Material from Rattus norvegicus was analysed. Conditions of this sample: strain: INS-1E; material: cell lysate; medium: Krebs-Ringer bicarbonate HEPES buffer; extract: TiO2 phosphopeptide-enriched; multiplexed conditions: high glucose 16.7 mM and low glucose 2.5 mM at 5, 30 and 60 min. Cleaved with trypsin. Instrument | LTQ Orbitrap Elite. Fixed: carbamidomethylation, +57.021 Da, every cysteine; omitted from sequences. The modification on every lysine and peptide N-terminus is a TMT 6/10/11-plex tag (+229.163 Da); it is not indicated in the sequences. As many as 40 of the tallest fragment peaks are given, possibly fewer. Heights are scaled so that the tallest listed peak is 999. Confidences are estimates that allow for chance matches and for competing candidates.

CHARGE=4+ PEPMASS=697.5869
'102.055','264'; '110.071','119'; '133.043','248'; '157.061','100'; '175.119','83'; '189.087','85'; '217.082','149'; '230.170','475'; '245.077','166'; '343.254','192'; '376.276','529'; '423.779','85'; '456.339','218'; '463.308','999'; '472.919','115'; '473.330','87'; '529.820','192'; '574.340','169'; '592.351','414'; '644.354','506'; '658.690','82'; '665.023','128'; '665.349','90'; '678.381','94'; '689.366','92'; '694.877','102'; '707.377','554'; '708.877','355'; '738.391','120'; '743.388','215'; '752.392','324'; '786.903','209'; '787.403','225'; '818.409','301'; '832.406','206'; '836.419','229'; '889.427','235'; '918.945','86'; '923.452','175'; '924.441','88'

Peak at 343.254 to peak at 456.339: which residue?
The residue mass of leucine or isoleucine (L/I) is 113.084, which matches the gap of 113.085.

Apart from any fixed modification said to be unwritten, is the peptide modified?
No reportable modification.

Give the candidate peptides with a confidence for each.
ILPHRPDNDESCNSSEDESK (almost certain)

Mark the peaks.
[(102.055, "Imm-E"), (110.071, "Imm-H"), (133.043, "Imm-C(cam)"), (189.087, "internal ES-CO"), (217.082, "internal ES"), (230.170, "cleaved tag"), (245.077, "internal DE"), (343.254, "b1"), (376.276, "y1"), (423.779, "b5++"), (456.339, "b2"), (463.308, "y2"), (472.919, "b10+++"), (529.820, "b7++"), (574.340, "y3-H2O"), (592.351, "y3"), (644.354, "b9++"), (689.366, "y4-H2O"), (707.377, "y4"), (708.877, "b10++"), (743.388, "b11-H2O++"), (752.392, "b11++"), (818.409, "y5-H2O"), (832.406, "b12++"), (836.419, "y5"), (889.427, "b13++"), (923.452, "y6")]

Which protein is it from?
Autotaxin (Enpp2, Q64610), residues 819 to 838.